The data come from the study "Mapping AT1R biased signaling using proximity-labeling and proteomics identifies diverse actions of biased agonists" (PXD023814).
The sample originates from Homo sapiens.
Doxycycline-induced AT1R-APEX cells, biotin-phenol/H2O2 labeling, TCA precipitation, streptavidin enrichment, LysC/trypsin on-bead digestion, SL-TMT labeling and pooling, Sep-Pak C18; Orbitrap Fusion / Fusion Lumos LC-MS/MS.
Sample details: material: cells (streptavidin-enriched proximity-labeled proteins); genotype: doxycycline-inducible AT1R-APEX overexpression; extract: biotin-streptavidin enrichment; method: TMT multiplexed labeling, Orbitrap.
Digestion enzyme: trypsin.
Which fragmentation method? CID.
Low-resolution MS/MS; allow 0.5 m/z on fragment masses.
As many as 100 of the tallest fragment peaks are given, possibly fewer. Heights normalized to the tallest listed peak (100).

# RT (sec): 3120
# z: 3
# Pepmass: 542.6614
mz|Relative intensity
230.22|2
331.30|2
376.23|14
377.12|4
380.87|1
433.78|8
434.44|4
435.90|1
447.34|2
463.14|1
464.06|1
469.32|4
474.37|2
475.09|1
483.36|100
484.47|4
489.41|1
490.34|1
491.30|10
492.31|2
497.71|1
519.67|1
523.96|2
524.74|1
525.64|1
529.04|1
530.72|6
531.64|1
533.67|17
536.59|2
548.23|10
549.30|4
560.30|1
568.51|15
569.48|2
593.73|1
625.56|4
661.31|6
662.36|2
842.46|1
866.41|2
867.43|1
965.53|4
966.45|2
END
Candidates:
- [+229.1629]-FLGNVETFIK[+229.1629] - 95%
Molecular formula: C72[13C]8H126N14[15N]2O19 | Calculated mass: 1624.9594 Da | Share of listed intensity explained: 54% | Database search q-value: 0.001 | Source protein: Elongator complex protein 1 (ELP1, O95163) | Taxon: Homo sapiens | Neutral mass: 1624.962 Da | Specificity: one end was not made by the enzyme
Fragment ions:
b4 2+	331.30
y1	376.23
y5 2+	433.78
y6 2+	483.36
b4	661.31
b4 M+1	662.36
y6	965.53
y6 M+1	966.45